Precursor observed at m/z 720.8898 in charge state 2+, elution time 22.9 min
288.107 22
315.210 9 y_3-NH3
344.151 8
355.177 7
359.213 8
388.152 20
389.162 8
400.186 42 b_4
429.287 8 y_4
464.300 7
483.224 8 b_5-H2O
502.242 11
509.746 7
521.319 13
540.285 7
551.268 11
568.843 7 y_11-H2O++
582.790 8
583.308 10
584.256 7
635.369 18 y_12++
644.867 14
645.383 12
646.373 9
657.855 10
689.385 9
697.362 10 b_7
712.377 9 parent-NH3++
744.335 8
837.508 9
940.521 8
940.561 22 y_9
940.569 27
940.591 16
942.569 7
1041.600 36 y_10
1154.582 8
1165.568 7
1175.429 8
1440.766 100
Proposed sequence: GNDITPVVDTPGKK
Reliability: 0.90
Mods: none
Monoisotopic mass: 1439.7620 Da
Backbone bonds with an ion: 5 of 13

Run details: The sample was sourced from Arabidopsis thaliana. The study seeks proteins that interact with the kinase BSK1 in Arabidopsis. Seedling proteins extracted in sucrose/Tris buffer, anti-GFP magnetic bead immunoprecipitation, DTT reduction, iodoacetamide alkylation, trypsin digestion; Easy-nLC 1200 coupled to timsTOF Pro LC-MS/MS. The sample: material: seedlings; time: 10 days; extract: anti-GFP immunoprecipitation. The proteins underwent trypsin digestion. Spectra from timsTOF Pro, fragmentation method CID.